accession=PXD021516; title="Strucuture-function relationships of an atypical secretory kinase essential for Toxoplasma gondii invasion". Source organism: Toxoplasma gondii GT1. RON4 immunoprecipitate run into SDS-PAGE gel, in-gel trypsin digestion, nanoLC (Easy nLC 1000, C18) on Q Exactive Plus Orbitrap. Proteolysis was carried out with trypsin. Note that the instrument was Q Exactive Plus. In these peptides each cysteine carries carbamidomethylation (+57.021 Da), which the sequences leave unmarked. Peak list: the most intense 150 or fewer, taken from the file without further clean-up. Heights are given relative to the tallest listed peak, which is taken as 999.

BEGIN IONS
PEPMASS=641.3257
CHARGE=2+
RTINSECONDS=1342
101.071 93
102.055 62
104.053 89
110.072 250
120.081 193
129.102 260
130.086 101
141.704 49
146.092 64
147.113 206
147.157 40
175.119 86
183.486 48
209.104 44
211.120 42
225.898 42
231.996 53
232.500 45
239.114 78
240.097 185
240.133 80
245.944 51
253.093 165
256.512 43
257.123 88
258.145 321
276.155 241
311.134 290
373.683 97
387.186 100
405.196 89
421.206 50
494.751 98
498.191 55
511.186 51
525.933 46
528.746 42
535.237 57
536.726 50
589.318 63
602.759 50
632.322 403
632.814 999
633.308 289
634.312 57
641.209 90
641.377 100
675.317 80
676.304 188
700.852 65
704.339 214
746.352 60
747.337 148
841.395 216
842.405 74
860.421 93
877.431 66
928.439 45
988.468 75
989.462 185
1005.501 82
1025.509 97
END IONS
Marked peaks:
a1: 101.071
immonium E: 102.055
immonium H: 110.072
y1-H2O: 129.102
y1-NH3: 130.086
y1: 147.113
b2-H2O: 239.114
b2-NH3: 240.097
int(HD): 253.093
b2: 257.123
y2-H2O: 258.145
y2: 276.155
b3-NH3: 311.134
b7-H2O^2+: 373.683
y3-H2O: 387.186
y3: 405.196
y7^2+: 421.206
b9-H2O^2+: 494.751
y5: 589.318
parent-H2O^2+: 632.322
parent-NH3^2+: 632.814
b6-H2O: 675.317
b6-NH3: 676.304
y6: 704.339
b7-H2O: 746.352
b7-NH3: 747.337
y7: 841.395
y7 M+1: 842.405
b8-NH3: 860.421
b9-H2O: 988.468
b9-NH3: 989.462
y9: 1025.509
Peptide candidates:
  QQALHDAIEEK: 99%
PTMs: none
Theoretical neutral mass: 1280.6361 Da
Precursor error: +0.6 ppm
Share of listed intensity explained: 73%
Backbone bonds with an ion: 7 of 10
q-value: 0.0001
Protein match: glycine--tRNA ligase (TGGT1_256990, S7UYX0)
Position in protein: 551-561
Organism: Toxoplasma gondii
Observed mass: 1280.637 Da
Order not shown by the fragments: A3-L4, A7-I8